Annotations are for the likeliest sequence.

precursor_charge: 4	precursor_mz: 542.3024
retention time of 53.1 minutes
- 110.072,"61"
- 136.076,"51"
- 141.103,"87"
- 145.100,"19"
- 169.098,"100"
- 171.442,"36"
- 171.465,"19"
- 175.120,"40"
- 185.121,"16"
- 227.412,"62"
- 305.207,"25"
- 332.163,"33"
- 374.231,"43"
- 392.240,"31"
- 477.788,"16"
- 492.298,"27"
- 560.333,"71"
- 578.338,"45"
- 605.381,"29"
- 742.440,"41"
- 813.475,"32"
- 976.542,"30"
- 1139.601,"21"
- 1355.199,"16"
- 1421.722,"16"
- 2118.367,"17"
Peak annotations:
169.098 → internal PA
141.103 → internal PA-CO
560.333 → b3-H2O
110.072 → H immonium
136.076 → Y immonium
578.338 → b3
742.440 → y6
175.120 → y1
332.163 → internal PAY
813.475 → y7
392.240 → b1
976.542 → y8
605.381 → y5
492.298 → y4
1139.601 → y9
Best hit: [iTRAQ8plex]-SVSIPAPAYYAHLVAFR
How sure: confident
Modifications: an iTRAQ 8-plex tag on the N-terminus | Elemental formula: C96[13C]7H156N25[15N]O25 | Monoisotopic mass: 2165.1940 Da | Matched intensity: 71%

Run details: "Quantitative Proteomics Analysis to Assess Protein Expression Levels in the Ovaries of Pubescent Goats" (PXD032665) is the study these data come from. Organism of origin: Capra hircus. Experimental condition: strain: Anhui white goat; material: ovary; itraq mix: prepubertal and pubertal ovaries. The peptides come from proteins digested with trypsin. The spectra were recorded on Q Exactive HF.